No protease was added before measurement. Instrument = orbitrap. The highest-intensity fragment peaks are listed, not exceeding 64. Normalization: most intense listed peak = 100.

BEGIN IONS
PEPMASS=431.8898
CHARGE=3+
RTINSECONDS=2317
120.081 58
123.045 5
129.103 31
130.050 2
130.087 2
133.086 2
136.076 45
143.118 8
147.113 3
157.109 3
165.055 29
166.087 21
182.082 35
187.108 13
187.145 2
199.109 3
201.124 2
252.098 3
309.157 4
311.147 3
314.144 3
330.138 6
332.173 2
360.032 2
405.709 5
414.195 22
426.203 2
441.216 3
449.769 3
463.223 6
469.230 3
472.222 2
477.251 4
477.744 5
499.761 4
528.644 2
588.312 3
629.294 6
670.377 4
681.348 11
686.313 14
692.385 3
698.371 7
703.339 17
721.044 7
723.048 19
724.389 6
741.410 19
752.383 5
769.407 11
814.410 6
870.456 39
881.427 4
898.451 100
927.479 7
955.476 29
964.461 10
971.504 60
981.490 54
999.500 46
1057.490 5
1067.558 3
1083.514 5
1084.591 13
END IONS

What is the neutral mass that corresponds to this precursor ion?
Mass (neutral) 1292.648 Da, computed as (m/z − 1.00728) × 3.

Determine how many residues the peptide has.
11 residues long.

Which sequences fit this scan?
RPRSSNAETLY
Confidence: confident, 99%

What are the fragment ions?
182.08: y1, 698.37: b6, 769.41: b7, 898.45: b8, 999.50: b9, 681.35: b6-NH3, 752.38: b7-NH3, 881.43: b8-NH3, 441.22: b8-NH3^2, 981.49: b9-H2O, 670.38: a6, 741.41: a7, 870.46: a8, 971.50: a9, 136.08: Imm-Y

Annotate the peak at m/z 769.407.
The peak at m/z 769.407 is assigned to b7, which represents the first 7 residues (RPRSSNA), charge 1+.

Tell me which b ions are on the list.
b6, b7, b8 and b9.

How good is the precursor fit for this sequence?
Theoretical m/z 431.8897; mass error +0.2 ppm.

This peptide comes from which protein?
Proteasome activator complex subunit 3 (PSME3, P61289), residues 244 to 254.